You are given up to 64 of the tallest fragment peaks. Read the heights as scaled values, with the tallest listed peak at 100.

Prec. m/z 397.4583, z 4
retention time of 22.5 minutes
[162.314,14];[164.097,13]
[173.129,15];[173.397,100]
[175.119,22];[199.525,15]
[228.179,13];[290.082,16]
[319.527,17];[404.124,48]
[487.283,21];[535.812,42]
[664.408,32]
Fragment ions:
| m/z | ion |
|---|---|
| 404.12 | b3 |
| 535.81 | y9++ |
| 664.41 | y5 |
| 175.12 | y1 |
| 487.28 | y8++ |
| 290.08 | b2 |
Peptide: C[Carbamidomethyl]ENLPATHTFLKR (0.99)
Molecular formula: C69H111N21O20S
Precursor error: +0.4 ppm
Explained intensity: 49%
Backbone bonds with an ion: 6 of 12
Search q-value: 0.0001
Taxon: Ferrimicrobium acidiphilum

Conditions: The sample was prepared from Ferrimicrobium acidiphilum DSM 19497. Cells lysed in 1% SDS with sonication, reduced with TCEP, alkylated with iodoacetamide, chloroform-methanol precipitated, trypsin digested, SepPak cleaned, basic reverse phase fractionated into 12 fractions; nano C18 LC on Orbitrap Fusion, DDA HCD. Recorded for this sample: run type: fraction series; strain: DSM 19497; material: cells; fraction: basic reverse phase fraction 10. Enzymatic digestion was performed using trypsin. The measurements used Orbitrap Fusion as the mass spectrometer and HCD for fragmentation.